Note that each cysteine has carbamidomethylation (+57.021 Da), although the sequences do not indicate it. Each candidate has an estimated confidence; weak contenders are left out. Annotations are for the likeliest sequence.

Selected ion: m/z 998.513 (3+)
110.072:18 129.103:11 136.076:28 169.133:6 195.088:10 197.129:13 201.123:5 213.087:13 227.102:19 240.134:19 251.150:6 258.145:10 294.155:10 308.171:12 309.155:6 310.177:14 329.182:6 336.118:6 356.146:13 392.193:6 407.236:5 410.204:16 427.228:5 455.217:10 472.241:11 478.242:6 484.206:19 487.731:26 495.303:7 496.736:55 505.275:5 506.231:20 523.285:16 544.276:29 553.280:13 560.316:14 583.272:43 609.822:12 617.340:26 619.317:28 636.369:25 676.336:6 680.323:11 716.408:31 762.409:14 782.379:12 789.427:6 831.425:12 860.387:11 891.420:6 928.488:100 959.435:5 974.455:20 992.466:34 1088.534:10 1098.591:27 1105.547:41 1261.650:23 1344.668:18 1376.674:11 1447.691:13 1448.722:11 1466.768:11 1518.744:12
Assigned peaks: 110.072 -> immonium H; 129.103 -> y1-18; 136.076 -> immonium Y; 169.133 -> a2; 195.088 -> internal-GH; 197.129 -> b2; 201.123 -> internal-SL; 213.087 -> internal-PD; 227.102 -> internal-PE; 240.134 -> internal-IGS-18; 251.150 -> internal-HL; 258.145 -> internal-IGS; 294.155 -> internal-VGH; 308.171 -> internal-GHL; 309.155 -> internal-PPN; 310.177 -> y2; 329.182 -> internal-NTL; 336.118 -> internal-DYG; 356.146 -> internal-PEE; 407.236 -> internal-VGHL; 410.204 -> internal-PPNT; 455.217 -> b4; 484.206 -> internal-PEEQ; 506.231 -> internal-PDVGH; 523.285 -> internal-PPNTL; 560.316 -> y4; 583.272 -> b5; 617.340 -> y5; 619.317 -> internal-PDVGHL; 636.369 -> internal-PPNTLI; 680.323 -> b6; 716.408 -> y6; 831.425 -> y7; 891.420 -> b8; 928.488 -> y8; 974.455 -> b9-18; 992.466 -> b9; 1088.534 -> b10-17; 1098.591 -> y10; 1105.547 -> b10; 1261.650 -> y11; 1344.668 -> b13-18; 1376.674 -> y12; 1518.744 -> y14
What it could be:
- VPEEQPPNTLIGSLAADYGLPDVGHLYK, probability 0.65
- PVEEQPPNTLIGSLAADYGLPDVGHLYK, probability 0.35
Neutral mass: 2992.517 Da

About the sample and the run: Organism(s): Mus musculus. Experimental condition: strain: C57BL/6J; material: hippocampus; time: 7 days after status epilepticus induction. The enzyme used for digestion was trypsin. Analysis was carried out on Q Exactive.